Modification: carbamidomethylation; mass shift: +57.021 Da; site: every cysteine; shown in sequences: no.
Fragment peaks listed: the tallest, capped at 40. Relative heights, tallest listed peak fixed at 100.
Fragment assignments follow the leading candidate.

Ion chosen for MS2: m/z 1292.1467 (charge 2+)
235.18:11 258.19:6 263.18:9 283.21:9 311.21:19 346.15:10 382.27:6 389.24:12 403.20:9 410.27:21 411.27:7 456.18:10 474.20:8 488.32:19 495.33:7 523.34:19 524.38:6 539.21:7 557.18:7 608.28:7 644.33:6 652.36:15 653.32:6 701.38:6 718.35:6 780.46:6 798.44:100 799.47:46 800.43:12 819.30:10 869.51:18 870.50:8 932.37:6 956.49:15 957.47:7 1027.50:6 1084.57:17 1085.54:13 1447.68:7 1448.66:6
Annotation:
ion	m/z
a2	235.18
y2-H2O	258.19
b2	263.18
b3-H2O	346.15
y3	389.24
y4	488.32
b5	608.28
y6	644.33
y7	701.38
b7-H2O	718.35
y8-H2O	780.46
y8	798.44
y8 M+1	799.47
b8-H2O	819.30
y9	869.51
y9 M+1	870.50
b9-H2O	932.37
y10	956.49
y10 M+1	957.47
y11	1027.50
y12	1084.57
y12 M+1	1085.54
y15	1447.68
y15 M+1	1448.66
ID: YVTDEGATLSVDTFGASAPGGVVLEK (90%)
Mods: none
Calculated mass: 2582.2752 Da
Explained intensity: 68%
Bonds covered: 12 of 25
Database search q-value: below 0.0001
Species: Trichodesmium erythraeum
Neutral mass: 2582.279 Da
Residues whose order the peaks leave open: Y1-V2, T3-E5, G6-V11, D12-F14, G21-V22, L24-K26

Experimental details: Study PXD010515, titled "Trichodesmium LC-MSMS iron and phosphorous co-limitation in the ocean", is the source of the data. Sample species: Trichodesmium erythraeum IMS101. Sample details: strain: IMS101. Cleaved with trypsin. The experiment used Orbitrap Fusion as its mass spectrometer. MS2 resolution: low (0.5 m/z tolerance).